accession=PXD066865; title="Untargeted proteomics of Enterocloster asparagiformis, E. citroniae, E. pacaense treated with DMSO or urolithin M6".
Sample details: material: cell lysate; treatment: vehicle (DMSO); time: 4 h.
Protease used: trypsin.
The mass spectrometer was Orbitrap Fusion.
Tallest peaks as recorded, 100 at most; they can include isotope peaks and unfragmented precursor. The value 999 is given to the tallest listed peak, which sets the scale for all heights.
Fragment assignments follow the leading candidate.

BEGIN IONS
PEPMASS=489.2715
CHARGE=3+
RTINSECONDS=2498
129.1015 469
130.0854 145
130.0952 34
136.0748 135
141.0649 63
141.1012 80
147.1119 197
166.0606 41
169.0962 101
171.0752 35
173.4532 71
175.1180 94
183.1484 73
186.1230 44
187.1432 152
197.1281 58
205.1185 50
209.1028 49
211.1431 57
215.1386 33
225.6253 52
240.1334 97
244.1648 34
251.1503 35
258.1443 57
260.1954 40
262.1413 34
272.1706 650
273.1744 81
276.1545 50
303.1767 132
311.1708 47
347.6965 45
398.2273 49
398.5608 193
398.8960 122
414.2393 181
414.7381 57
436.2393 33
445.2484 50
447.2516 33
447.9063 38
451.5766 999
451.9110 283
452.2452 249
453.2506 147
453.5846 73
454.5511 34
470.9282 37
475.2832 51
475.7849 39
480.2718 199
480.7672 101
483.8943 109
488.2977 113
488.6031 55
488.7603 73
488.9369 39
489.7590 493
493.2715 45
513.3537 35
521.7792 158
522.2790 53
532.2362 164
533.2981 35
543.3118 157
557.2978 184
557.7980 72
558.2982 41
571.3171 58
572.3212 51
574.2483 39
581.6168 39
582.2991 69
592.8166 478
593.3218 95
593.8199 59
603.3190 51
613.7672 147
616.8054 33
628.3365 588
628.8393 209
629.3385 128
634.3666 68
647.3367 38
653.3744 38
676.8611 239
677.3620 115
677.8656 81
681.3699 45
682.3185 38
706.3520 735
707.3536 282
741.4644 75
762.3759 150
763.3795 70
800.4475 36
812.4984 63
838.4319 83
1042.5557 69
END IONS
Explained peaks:
147.1119  y1 +K
276.1545  y2 +E
543.3118  y5 +PAV
800.4475  y7 +EK
493.2715  y9++ +GQ
1042.5557  y10 +G
521.7792  y10++
557.2978  y11++ +A
592.8166  y12++ +A
628.3365  y13++ +A
676.8611  y14++ +P
451.5766  y14+++
211.1431  b2 +LP
129.1015  y1-H2O
130.0854  y1-NH3
258.1443  y2-H2O
183.1484  a2
240.1334  int PAA
311.1708  int PAAA
451.9110  y14+++ iso1
452.2452  y14+++ iso2
522.2790  y10++ iso1
557.7980  y11++ iso1
558.2982  y11++ iso2
593.3218  y12++ iso1
593.8199  y12++ iso2
628.8393  y13++ iso1
629.3385  y13++ iso2
677.3620  y14++ iso1
677.8656  y14++ iso2
Peptide: LPAAAGGQEKPAVEK, 99%
Modified residues: none; Share of listed intensity explained: 45%; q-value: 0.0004; Source protein: 1,4-alpha-glucan branching enzyme (glgB, C0DAZ8); Neutral mass: 1464.793 Da; Order not fixed by the main ion series: G7-Q8, E9-K10, P11-V13